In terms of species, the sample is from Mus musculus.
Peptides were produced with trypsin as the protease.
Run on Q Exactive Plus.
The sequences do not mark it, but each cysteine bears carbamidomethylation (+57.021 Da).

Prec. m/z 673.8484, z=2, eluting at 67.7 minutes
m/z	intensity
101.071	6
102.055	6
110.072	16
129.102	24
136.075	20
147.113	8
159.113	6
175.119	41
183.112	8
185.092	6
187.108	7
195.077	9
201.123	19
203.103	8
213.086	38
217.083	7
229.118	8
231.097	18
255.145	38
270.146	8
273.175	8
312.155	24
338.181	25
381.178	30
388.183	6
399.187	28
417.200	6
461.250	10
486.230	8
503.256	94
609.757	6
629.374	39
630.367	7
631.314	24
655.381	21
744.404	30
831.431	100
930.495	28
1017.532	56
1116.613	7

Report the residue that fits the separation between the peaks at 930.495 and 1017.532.
The spacing of 87.037 matches serine (S), whose residue mass is 87.032.

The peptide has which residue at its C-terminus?
Arginine (R)

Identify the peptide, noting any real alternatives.
1. ETVSVSLQPGSSR 99%

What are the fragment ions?
175.12 y1 | 503.26 y5 | 631.31 y6 | 744.40 y7 | 831.43 y8 | 930.50 y9 | 1017.53 y10 | 231.10 b2 | 417.20 b4 | 486.23 y5-NH3 | 213.09 b2-H2O | 312.16 b3-H2O | 399.19 b4-H2O | 102.06 a1 | 203.10 a2 | 159.11 int VS-CO | 183.11 int TV-H2O | 187.11 int VS | 201.12 int TV | 101.07 immonium Q

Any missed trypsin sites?
No missed sites.

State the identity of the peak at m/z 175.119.
At m/z 175.119: y1, corresponding to the last residue (R), charge 1+.

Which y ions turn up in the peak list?
y1, y5, y6, y7, y8, y9 and y10.